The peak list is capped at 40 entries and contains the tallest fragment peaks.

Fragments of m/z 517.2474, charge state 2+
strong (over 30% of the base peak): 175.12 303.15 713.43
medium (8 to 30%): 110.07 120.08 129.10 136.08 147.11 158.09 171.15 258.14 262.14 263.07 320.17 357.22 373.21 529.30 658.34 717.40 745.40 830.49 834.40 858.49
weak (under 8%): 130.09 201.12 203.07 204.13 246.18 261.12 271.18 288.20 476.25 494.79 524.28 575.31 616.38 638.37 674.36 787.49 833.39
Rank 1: M(+15.99)DIEGPEVK 0.90
Molecular formula: C43H72N10O17S
Monoisotopic mass: 1032.4798 Da
Mass error: +0.5 ppm
Bonds covered: 5 of 8
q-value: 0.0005
Organism: Bos taurus
Residues whose order the peaks leave open: M1-D2, G5-E7
What each peak is: 129.10 y1-H2O; 130.09 y1-NH3; 147.11 y1; 246.18 y2; 263.07 b2; 529.30 y5; 658.34 y6
Likely also present: YRPGTVALR (2+), giving 175.12 y1; 288.20 y2; 320.17 b2; 616.38 y6; 674.36 b6; 713.43 y7; 745.40 b7; 858.49 b8

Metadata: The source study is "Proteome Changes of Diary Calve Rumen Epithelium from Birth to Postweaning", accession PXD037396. Organism: Bos taurus. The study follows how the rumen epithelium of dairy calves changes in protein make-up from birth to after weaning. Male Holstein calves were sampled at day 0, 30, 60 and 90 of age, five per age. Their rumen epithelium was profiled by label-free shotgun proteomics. Rumen epithelium ground in liquid nitrogen, lysed in urea buffer, reduced, alkylated, acetone precipitated, trypsin digested and C18 desalted. Label-free nanoLC-MS/MS on a C18 column with a Q Exactive HF, data-dependent top-40 HCD. Conditions of this sample: strain: Holstein; material: rumen epithelium. The digestion used trypsin. The peptide ions were fragmented by HCD; the mass spectrometer was Q Exactive HF.